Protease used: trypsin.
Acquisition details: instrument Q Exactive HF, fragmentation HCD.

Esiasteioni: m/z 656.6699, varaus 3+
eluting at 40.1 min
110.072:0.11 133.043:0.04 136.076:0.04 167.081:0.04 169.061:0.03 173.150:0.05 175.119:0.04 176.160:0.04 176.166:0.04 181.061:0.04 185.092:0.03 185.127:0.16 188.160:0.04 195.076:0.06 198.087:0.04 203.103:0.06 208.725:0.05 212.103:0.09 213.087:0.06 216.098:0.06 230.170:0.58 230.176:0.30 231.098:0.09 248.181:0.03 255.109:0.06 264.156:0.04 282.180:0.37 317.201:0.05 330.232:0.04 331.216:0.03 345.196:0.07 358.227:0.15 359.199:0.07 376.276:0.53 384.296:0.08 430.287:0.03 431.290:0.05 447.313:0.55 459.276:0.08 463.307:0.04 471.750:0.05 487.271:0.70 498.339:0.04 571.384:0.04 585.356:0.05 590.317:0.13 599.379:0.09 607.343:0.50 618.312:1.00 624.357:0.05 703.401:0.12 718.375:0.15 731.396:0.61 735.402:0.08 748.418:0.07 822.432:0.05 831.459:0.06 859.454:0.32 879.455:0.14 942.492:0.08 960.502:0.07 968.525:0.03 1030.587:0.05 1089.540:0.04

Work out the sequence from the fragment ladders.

Neutral precursor mass: 1966.988 Da, from m/z 656.6699 at charge 3+.

Take water plus a proton (19.018) as the start and read the y series from the C-terminus:
y1 376.276: +357.258 = K(+229.16)
y2 447.313: +71.037 = A
y3 607.343: +160.030 = C(+57.02)
y4 735.402: +128.059 = Q
y5 822.432: +87.030 = S
y6 879.455: +57.023 = G
What is left from the last y ion to MH+: 1088.54 = a stretch of undetermined residues

b ions: N-terminus first, starting mass one proton (1.007):
b1 358.227: +357.220 = Q with the terminal +229.16
b2 487.271: +129.044 = E
b3 618.312: +131.041 = M
b4 731.396: +113.084 = L/I
b5 859.454: +128.058 = Q
b6 960.502: +101.048 = T
b7 1089.540: +129.038 = E

The sequence assigned to this spectrum is (tmt)-QEMLQTEGSQC(cam)AK(tmt), and its computed mass is 1966.986 Da. Telling L from I takes more than these masses.

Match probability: 99%
Assigned peaks:
mz,ion
133.043,imm(C(cam))
198.087,internal-SQ-H2O
203.103,internal-TE-CO
213.087,internal-TE-H2O
216.098,internal-SQ
230.170,cleaved tag
231.098,internal-TE
330.232,a1
358.227,b1
376.276,y1
430.287,y2-NH3
447.313,y2
459.276,a2
487.271,b2
590.317,a3
607.343,y3
618.312,b3
703.401,a4
718.375,y4-NH3
731.396,b4
735.402,y4
822.432,y5
831.459,a5
859.454,b5
879.455,y6
942.492,b6-H2O
960.502,b6
1089.540,b7